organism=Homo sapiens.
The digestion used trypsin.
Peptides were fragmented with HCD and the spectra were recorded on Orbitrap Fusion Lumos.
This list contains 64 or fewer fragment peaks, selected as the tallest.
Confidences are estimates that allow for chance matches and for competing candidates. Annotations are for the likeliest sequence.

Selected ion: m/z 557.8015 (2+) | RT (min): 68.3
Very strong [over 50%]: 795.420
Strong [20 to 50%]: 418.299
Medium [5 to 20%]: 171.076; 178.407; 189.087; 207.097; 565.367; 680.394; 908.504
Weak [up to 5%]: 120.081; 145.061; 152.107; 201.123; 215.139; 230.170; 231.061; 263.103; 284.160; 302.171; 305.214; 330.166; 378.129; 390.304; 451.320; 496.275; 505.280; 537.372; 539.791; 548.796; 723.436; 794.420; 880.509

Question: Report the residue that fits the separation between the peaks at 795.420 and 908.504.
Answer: The match is leucine or isoleucine (L/I): gap 113.084, residue mass 113.084.

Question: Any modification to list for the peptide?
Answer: Yes, the peptide has a TMTpro tag on the N-terminus.

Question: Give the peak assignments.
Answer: 207.10 [y2 +TS] | 418.30 [b1 +(+304.21)-L] | 565.37 [b2 +F] | 680.39 [b3 +D] | 795.42 [b4 +D] | 908.50 [b5 +L] | 189.09 [y2-H2O] | 302.17 [y3-H2O] | 390.30 [a1] | 537.37 [a2] | 880.51 [a5] | 548.80 [parent-H2O++] | 215.14 [internal LT] | 231.06 [internal DD] | 263.10 [internal FD] | 330.17 [internal DLT] | 378.13 [internal FDD] | 120.08 [immonium F] | 305.21 [intact tag]

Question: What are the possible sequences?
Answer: (+304.21)-LFDDLTS (95%)

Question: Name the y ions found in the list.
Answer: y2.